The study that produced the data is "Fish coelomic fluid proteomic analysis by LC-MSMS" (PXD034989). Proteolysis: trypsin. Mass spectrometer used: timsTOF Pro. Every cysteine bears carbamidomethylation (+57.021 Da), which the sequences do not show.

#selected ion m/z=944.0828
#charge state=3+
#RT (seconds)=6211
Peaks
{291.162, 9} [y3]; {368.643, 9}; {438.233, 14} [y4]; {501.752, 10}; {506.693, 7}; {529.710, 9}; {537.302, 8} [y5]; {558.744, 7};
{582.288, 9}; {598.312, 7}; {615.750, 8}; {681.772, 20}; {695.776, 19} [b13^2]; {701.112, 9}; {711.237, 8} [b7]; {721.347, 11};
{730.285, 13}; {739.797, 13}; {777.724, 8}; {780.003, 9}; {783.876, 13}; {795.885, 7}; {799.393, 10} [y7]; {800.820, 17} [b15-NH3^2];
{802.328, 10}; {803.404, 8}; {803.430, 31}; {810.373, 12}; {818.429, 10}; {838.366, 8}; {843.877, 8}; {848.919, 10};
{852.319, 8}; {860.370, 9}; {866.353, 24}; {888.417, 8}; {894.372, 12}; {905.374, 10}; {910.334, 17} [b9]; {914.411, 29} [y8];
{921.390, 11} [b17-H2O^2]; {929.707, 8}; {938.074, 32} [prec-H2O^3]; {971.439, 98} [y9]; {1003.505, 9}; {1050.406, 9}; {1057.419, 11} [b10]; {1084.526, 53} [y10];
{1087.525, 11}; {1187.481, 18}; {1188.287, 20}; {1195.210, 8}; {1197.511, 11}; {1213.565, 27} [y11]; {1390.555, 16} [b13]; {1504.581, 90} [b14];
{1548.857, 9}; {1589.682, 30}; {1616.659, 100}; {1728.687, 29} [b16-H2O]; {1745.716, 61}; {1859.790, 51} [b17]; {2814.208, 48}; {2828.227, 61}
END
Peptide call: SCGHPGDAQFADFNLEIGDDFVFGSK (0.99)
PTMs: only the fixed ones
Elemental formula: C125H176N32O42S
Calculated mass: 2829.2341 Da
Explained intensity: 43%
Bonds covered: 13 of 25
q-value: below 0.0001
Protein match: Complement factor H (A0A8C9YDB2)
Residues: 91-116
Neutral mass: 2829.227 Da
Residues the ladder does not order: S1-D7, A8-Q9, A11-F13, D20-F21, G24-K26